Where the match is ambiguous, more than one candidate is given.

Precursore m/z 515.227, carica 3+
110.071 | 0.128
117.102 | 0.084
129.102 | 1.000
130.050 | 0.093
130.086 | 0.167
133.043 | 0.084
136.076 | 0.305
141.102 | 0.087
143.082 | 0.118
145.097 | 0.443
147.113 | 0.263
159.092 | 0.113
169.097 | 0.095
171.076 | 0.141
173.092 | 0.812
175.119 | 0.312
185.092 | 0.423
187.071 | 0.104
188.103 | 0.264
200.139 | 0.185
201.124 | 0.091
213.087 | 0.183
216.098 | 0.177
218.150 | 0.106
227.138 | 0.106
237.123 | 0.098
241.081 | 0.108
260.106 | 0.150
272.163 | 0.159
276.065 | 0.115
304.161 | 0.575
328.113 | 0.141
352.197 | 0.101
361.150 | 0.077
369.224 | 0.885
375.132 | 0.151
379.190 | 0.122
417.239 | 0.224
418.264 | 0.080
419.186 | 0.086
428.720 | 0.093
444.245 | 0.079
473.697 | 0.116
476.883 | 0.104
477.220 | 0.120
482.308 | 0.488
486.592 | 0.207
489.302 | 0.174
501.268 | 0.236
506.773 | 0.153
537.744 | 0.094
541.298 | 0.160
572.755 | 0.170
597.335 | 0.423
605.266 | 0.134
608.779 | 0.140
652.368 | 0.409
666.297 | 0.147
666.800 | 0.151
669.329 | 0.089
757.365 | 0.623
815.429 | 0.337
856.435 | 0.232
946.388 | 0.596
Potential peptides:
1. DPDAAKPEDWDER (prob. 0.99)
PTMs: none
Calculated mass: 1542.6587 Da
Matched intensity: 24%
Species: Mus musculus
Annotated peaks: y1 +R = 175.119, y2 +E = 304.161, y3 +D = 419.186, y4 +W = 605.266, y7 +PED = 946.388, y7^2 = 473.697, y8^2 +K = 537.744, y10^2 +AA = 608.779, y11^2 +D = 666.297, y12^3 +P = 476.883, b2 +DP = 213.087, b3 +D = 328.113, a2 = 185.092, imm(W) = 159.092, y12^3 13C = 477.220, y11^2 13C = 666.800
Probable second peptide in the scan: TAVC[Carbamidomethyl]DIPPR (2+), giving b2 = 173.092, y3 = 369.224, y4 = 482.308, y5 = 597.335, y6 = 757.365, y7 = 856.435

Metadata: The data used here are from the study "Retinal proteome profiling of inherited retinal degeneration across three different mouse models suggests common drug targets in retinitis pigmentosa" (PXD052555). Derived from Mus musculus. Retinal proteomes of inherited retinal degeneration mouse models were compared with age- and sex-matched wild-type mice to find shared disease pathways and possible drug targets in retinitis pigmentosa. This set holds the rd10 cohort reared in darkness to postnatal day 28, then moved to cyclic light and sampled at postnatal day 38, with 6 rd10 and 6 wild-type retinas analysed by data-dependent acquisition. Frozen retinas ground in liquid nitrogen, lysed in SDC buffer, reduced with TCEP, alkylated with chloroacetamide, digested with Lys-C and trypsin, desalted on C18; label-free DDA LC-MS/MS on Q Exactive, MaxQuant/MaxLFQ quantification. The sample: material: retina; genotype: wild type; health: healthy; time: postnatal day 38; setting: dark rearing to postnatal day 28, then cyclic light rearing for 9 days; sex: female. The digesting enzyme was trypsin. Instrument and fragmentation method: Q Exactive, HCD.